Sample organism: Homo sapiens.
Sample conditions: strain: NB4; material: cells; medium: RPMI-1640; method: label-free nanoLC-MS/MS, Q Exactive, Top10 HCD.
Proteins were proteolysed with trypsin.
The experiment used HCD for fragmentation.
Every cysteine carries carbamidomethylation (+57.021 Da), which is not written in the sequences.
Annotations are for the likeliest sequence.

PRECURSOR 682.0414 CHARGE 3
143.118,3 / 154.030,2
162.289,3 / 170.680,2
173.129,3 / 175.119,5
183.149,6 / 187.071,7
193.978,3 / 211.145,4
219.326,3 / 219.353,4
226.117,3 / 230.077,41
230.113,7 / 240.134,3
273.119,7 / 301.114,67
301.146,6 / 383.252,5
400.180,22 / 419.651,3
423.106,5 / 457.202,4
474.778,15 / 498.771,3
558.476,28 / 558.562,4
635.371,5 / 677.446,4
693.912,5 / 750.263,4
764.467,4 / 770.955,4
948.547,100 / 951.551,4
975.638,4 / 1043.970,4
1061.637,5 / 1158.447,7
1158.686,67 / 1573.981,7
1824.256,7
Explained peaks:
y1 175.119
y6 764.467
y8 948.547
y8^2+ 474.778
y9 1061.637
y10 1158.686
b2 230.077
b3 301.114
b4 400.180
b5 457.202
y11-NH3^2+ 635.371
a3 273.119
PL-CO internal 183.149
PL internal 211.145
QP internal 226.117
TQ internal 230.113
Best match: [+43.0058]-GEAVGSITQPLPSSYLIIR
Probability correct: 0.99
Runners-up: none close
Formula: C91H150N24O29; Protein match: Oxysterol-binding protein-related protein 8 (OSBPL8, Q9BZF1); Position in protein: 228-246; Taxon: Homo sapiens